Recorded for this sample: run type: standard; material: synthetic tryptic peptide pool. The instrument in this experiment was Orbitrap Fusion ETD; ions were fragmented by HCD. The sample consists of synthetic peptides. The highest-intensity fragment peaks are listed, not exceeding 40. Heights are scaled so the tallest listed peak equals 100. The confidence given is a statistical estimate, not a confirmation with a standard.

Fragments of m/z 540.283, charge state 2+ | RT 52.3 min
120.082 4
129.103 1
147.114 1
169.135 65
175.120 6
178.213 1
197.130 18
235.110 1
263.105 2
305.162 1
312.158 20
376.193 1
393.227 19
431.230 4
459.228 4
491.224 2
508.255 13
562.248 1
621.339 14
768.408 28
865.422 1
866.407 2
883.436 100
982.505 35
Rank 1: PVDFLDAFR
Reliability: 99%
Close rivals: n/a
Share of listed intensity explained: 99%
Backbone bonds with an ion: 7 of 8
Measured neutral mass: 1078.551 Da
Cleavage: one end was not made by the enzyme
Ion assignments: F immonium at 120.082, a2 at 169.135, y1 at 175.120, b2 at 197.130, internal DF-CO at 235.110, internal DF at 263.105, y2-NH3 at 305.162, b3 at 312.158, internal DFL at 376.193, y3 at 393.227, a4 at 431.230, b4 at 459.228, y4-NH3 at 491.224, y4 at 508.255, y5 at 621.339, y6 at 768.408, y7-H2O at 865.422, y7-NH3 at 866.407, y7 at 883.436, y8 at 982.505